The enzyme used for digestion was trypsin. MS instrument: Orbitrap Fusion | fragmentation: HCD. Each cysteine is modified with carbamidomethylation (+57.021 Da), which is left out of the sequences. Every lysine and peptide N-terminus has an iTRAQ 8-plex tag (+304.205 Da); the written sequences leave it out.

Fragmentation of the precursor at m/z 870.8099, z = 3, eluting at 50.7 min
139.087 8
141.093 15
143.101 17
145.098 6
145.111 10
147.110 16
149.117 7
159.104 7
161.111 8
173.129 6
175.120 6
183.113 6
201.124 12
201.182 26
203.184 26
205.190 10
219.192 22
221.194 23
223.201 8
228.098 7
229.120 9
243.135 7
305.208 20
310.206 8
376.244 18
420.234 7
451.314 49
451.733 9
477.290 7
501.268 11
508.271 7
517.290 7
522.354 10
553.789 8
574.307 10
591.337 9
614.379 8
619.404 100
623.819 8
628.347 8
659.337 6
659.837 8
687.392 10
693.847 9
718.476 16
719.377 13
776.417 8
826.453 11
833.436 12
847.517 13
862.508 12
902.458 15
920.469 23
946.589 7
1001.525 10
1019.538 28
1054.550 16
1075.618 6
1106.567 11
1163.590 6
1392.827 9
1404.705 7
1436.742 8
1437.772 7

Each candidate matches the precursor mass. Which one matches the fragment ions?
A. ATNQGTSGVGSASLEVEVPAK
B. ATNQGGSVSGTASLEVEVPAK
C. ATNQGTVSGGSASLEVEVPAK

Option B, ATNQGGSVSGTASLEVEVPAK. Matches among the b and y ions: 12 for A, 17 for B and 12 for C.

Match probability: 0.99
Matched peaks: int SL-CO = 173.129 | int SL-H2O = 183.113 | int SL = 201.124 | int LE = 243.135 | intact tag = 305.208 | y3++ = 310.206 | b1+ = 376.244 | y1+ = 451.314 | b2+ = 477.290 | y2+ = 522.354 | b3-NH3+ = 574.307 | b3+ = 591.337 | y3+ = 619.404 | y4+ = 718.476 | b5+ = 776.417 | b6+ = 833.436 | y5+ = 847.517 | b7-H2O+ = 902.458 | b7+ = 920.469 | y6+ = 946.589 | b8-H2O+ = 1001.525 | b8+ = 1019.538 | y7+ = 1075.618 | b9+ = 1106.567 | b10+ = 1163.590 | b13-H2O+ = 1404.705